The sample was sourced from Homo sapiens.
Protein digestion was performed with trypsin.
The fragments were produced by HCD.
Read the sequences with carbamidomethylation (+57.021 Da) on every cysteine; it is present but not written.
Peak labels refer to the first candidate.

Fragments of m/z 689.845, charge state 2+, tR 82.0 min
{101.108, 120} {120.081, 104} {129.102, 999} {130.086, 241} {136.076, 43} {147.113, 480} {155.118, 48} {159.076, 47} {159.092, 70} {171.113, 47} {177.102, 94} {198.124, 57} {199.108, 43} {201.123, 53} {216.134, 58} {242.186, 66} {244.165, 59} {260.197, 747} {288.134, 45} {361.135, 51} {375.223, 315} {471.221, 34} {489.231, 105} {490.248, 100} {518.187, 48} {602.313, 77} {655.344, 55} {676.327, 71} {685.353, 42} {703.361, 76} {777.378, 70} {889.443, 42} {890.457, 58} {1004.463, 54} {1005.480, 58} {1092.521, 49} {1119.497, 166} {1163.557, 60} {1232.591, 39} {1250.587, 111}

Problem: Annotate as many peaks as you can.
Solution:
147.113 y1
260.197 y2
375.223 y3
490.248 y4
676.327 y5
777.378 y6
890.457 y7
1005.480 y8
1092.521 y9
1163.557 y10
1250.587 y11
216.134 b2
489.231 b5
602.313 b6
703.361 b7
889.443 b8
1004.463 b9
1119.497 b10
1232.591 b11
129.102 y1-18
130.086 y1-17
242.186 y2-18
198.124 b2-18
199.108 b2-17
471.221 b5-18
685.353 b7-18
101.108 a1
159.076 int(SA)
288.134 int(TW)
361.135 int(SASD)
518.187 int(TWDN[+0.9840])
159.092 immonium W

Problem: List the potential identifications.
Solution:
  KSASDLTWDN[+0.9840]LK (prob. 99%)

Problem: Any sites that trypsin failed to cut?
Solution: n = 1; after K1.

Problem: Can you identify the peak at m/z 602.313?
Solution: The signal at m/z 602.313 corresponds to b6, namely the first 6 residues (KSASDL), charge 1+.

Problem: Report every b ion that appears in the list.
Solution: b2, b5, b6, b7, b8, b9, b10 and b11.